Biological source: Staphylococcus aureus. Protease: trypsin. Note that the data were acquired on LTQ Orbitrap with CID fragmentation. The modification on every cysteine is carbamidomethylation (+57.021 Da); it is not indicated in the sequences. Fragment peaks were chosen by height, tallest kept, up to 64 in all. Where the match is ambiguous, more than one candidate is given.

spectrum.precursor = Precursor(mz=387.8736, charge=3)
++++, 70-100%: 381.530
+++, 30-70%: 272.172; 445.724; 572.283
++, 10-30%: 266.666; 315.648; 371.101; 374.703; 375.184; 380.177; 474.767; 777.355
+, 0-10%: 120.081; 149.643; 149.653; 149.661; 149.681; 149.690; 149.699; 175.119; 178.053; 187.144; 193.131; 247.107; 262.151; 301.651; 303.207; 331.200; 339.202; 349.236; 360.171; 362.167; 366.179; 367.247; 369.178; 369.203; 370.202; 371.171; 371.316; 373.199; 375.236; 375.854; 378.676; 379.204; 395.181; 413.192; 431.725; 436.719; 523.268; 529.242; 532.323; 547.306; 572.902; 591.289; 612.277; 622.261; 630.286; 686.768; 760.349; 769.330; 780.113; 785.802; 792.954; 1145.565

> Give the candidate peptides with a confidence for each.
VHYETFIPR [0.99]

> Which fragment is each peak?
445.724 b7^2+
272.172 y2
380.177 b6-18^2+
777.355 b6
315.648 b5^2+
266.666 y4^2+
175.119 y1
630.286 b5
532.323 y4
436.719 b7-18^2+
193.131 y3^2+
373.199 y6-17^2+
367.247 y3-18
529.242 b4
612.277 b5-18
120.081 imm F

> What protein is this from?
nitric oxide dioxygenase (YHB, A0A0U1MVU7), residues 368 to 376; the same sequence is also encoded elsewhere (other genes: 11).

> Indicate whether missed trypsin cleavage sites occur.
No site was missed.

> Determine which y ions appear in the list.
y1, y2, y3 and y4.

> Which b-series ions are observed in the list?
b4, b5, b6 and b7.